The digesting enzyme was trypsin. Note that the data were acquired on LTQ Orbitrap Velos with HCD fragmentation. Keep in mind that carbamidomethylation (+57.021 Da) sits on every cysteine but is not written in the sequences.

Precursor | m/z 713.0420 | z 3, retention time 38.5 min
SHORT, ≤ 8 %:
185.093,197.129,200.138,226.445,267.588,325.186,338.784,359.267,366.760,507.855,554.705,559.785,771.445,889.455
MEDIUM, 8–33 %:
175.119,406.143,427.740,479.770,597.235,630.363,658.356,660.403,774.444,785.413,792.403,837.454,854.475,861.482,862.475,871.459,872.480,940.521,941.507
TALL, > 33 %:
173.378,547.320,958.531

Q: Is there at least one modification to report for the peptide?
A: No, there is none to report.

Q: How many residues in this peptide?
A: The peptide has 19 residues.

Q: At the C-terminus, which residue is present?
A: Arginine, symbol R.

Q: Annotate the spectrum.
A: y1 175.119, y5 547.320, y6 660.403, y7 774.444, y8 861.482, y9 958.531, y9 2+ 479.770, y10 2+ 559.785, b3 325.186, b6 658.356, b7 771.445, b8 872.480, y9-H2O 940.521, y9-NH3 941.507, b8-H2O 854.475, a6 630.363, int. PS 185.093

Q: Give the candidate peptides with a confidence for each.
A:
1. LPNLGYLTFCPSNLGTTLR	very strong, 99%

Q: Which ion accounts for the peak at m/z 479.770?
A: The signal at m/z 479.770 is annotated y9 2+: the last 9 residues (PSNLGTTLR), charge 2+.

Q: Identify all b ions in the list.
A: b3, b6, b7 and b8.